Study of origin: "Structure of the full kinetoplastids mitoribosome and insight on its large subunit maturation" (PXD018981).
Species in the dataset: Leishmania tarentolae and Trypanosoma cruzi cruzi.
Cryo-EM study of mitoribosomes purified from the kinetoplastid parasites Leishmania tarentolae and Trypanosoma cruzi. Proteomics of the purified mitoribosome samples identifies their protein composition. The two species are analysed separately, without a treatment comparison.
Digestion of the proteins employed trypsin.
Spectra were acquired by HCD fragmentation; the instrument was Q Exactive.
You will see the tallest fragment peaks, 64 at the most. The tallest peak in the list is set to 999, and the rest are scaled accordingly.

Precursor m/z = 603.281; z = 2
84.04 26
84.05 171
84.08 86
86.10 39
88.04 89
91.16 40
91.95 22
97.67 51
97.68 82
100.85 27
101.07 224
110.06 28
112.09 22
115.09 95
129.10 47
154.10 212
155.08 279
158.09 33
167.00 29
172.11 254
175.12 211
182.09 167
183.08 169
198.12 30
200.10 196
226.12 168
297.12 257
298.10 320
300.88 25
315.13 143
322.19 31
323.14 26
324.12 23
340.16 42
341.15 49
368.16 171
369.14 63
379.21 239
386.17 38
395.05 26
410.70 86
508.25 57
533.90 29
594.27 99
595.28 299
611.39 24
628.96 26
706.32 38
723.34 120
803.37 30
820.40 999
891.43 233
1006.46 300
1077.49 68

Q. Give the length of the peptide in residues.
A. 11 residues long.

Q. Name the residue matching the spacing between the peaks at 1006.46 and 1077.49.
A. The distance between the peaks is 71.03, which fits the residue mass of alanine (A), 71.04.

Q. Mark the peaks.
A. {"y7": 820.40, "b3-NH3": 298.10, "y9": 1006.46, "y5": 595.28, "b3-H2O": 297.12, "a2": 172.11, "y3": 379.21, "y8": 891.43, "a1": 101.07, "y1": 175.12, "b2": 200.10, "b4-H2O": 368.16, "E-H2O immonium": 84.05, "b2-NH3": 183.08, "internal PQ": 226.12, "b2-H2O": 182.09, "b3": 315.13, "y6": 723.34, "parent-H2O++": 594.27, "D immonium": 88.04, "y7++": 410.70, "y10": 1077.49, "b4-NH3": 369.14, "y4": 508.25, "b4": 386.17, "y6-NH3": 706.32, "y1-NH3": 158.09, "y2": 322.19, "internal PQ-CO": 198.12, "y7-NH3": 803.37, "R-NH3 immonium": 112.09}

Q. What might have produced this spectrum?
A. QADAPQSEGFR
ID confidence: 99%
Close rivals: none close

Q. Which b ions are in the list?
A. b2, b3 and b4.

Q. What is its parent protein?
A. Kinetoplast ribosomal PPR-repeat containing protein 3 (LtaPh_2005300, A0A640KF90, Leishmania tarentolae), residues 88 to 98.

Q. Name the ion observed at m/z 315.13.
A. The m/z 315.13 peak is b3, meaning the first 3 residues (QAD), charge 1+.